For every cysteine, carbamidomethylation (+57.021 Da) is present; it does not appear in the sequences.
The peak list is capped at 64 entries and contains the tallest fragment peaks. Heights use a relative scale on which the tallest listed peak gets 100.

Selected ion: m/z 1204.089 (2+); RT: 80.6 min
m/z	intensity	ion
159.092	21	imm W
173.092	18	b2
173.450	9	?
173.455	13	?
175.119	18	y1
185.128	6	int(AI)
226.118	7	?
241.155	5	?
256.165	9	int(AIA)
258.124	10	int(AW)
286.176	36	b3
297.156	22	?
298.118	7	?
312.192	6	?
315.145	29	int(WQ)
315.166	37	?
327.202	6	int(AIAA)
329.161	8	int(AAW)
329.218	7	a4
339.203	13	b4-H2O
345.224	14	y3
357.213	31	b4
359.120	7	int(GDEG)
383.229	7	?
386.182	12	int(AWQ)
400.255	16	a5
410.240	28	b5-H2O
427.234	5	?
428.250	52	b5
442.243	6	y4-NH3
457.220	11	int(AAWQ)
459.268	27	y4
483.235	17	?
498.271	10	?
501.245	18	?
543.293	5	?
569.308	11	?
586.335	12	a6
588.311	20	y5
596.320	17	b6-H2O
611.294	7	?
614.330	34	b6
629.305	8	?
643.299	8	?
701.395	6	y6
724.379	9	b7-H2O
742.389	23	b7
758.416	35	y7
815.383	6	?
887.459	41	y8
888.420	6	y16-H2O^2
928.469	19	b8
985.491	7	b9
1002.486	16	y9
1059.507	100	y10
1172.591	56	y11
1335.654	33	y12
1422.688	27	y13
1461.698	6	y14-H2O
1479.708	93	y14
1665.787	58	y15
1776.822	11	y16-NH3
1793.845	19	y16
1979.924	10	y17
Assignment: TAIAAWQWGSYLGDEGLENGIR - 99%
PTMs: none
Matched intensity: 83%
Neutral mass: 2406.163 Da
Order taken from the database: T1-A2, G20-I21

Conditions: The study covers Sulfurospirillum multivorans and Sulfurospirillum cavolei NBRC 109482. Sample details: material: cells; extract: crude extract, short SDS gel cleanup. Digestion was done with trypsin. Which instrument and fragmentation? Orbitrap Fusion and HCD.